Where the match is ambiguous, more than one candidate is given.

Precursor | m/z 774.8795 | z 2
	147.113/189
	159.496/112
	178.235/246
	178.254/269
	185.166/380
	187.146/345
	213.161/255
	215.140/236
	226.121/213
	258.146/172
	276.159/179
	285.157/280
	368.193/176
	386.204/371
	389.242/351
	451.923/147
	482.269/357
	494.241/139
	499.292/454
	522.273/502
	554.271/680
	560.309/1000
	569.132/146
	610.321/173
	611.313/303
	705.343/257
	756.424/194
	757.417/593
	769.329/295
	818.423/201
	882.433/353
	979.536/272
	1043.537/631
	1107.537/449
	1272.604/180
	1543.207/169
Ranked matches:
1. VLDNPQIM(ox)QM(ox)ATR, probability 90%
Modified residues: oxidation on M8 and oxidation on M10
Molecular formula: C63H109N19O22S2
Error: +0.5 ppm
Share of listed intensity explained: 38%
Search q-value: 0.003
Protein match: 26S proteasome non-ATPase regulatory subunit 13 (rpn-9, Q22253)
Location: 349-361
Residues the ladder does not order: V1-L2, D3-N4, P5-Q6, M8-Q9, M10-R13
Assignments:
	147.113/189 "unknown"
	159.496/112 "unknown"
	178.235/246 "unknown"
	178.254/269 "unknown"
	185.166/380 "a2"
	187.146/345 "unknown"
	213.161/255 "b2"
	215.140/236 "unknown"
	226.121/213 "unknown"
	258.146/172 "unknown"
	276.159/179 "unknown"
	285.157/280 "unknown"
	368.193/176 "unknown"
	386.204/371 "unknown"
	389.242/351 "unknown"
	451.923/147 "unknown"
	482.269/357 "unknown"
	494.241/139 "y4"
	499.292/454 "unknown"
	522.273/502 "y9-CH4SO^2"
	554.271/680 "y9^2"
	560.309/1000 "unknown"
	569.132/146 "unknown"
	610.321/173 "unknown"
	611.313/303 "unknown"
	705.343/257 "y6-CH4SO"
	756.424/194 "unknown"
	757.417/593 "unknown"
	769.329/295 "y6"
	818.423/201 "y7-CH4SO"
	882.433/353 "y7"
	979.536/272 "unknown"
	1043.537/631 "y9-CH4SO"
	1107.537/449 "y9"
	1272.604/180 "y11-CH4SO"
	1543.207/169 "unknown"

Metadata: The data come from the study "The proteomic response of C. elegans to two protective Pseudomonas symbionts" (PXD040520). Species of origin: Caenorhabditis elegans. The study asks how two protective Pseudomonas isolates from the natural C. elegans microbiota change the host proteome. Wild-type worms were raised on peptone-free medium plates with lawns of P. lurida MYb11, P. fluorescens MYb115 or the control E. coli OP50, and were harvested as young adults, with four biological replicates per diet. Recorded for this sample: material: whole body; genotype: wild type; treatment: Pseudomonas lurida MYb11; time: 12 h post L4 (young adult); medium: peptone-free medium plates. The protease here was trypsin. Instrument = Orbitrap Fusion Lumos; fragmentation = HCD.